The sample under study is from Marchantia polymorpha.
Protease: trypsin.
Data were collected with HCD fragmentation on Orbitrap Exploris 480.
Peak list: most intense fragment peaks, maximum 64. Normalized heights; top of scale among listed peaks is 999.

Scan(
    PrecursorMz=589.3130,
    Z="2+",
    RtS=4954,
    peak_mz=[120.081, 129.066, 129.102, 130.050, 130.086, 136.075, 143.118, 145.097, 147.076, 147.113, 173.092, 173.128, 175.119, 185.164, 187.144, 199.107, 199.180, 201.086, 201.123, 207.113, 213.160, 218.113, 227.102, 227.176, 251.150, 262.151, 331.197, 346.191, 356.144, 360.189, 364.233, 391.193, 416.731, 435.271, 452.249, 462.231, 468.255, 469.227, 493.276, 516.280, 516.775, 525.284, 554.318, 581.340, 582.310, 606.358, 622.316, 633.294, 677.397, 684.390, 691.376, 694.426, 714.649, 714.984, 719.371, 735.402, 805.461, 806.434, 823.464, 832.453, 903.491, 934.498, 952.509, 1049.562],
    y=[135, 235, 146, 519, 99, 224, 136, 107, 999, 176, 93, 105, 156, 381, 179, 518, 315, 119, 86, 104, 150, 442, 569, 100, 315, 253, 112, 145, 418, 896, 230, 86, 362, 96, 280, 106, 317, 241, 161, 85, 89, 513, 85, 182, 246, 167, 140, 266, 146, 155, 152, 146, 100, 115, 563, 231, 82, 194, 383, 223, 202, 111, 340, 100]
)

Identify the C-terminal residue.
Glutamine (Q)

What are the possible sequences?
1. GAPEEILHLAQ (0.99)

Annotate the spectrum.
129.066: b2; 130.050: y1-NH3; 147.076: y1; 201.086: y2-NH3; 218.113: y2; 331.197: y3; 356.144: int(PEE); 364.233: int(ILH); 435.271: int(LHLA); 468.255: y4; 469.227: int(PEEI); 493.276: int(EILH); 516.280: b10++; 516.775: y9-NH3++; 525.284: y9++; 581.340: y5; 582.310: int(PEEIL); 677.397: y6-NH3; 694.426: y6; 719.371: int(PEEILH); 805.461: y7-H2O; 806.434: y7-NH3; 823.464: y7; 934.498: y8-H2O; 952.509: y8; 1049.562: y9

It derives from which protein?
Plasma membrane ATPase (AXG93_3856s1110, A0A176VXJ0), residues 431 to 441.

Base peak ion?
The peak at m/z 147.076 belongs to y1, i.e. the last residue (Q), charge 1+.

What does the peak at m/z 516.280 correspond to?
The ion b10++ accounts for m/z 516.280: the first 10 residues (GAPEEILHLA), charge 2+.

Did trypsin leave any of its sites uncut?
Zero.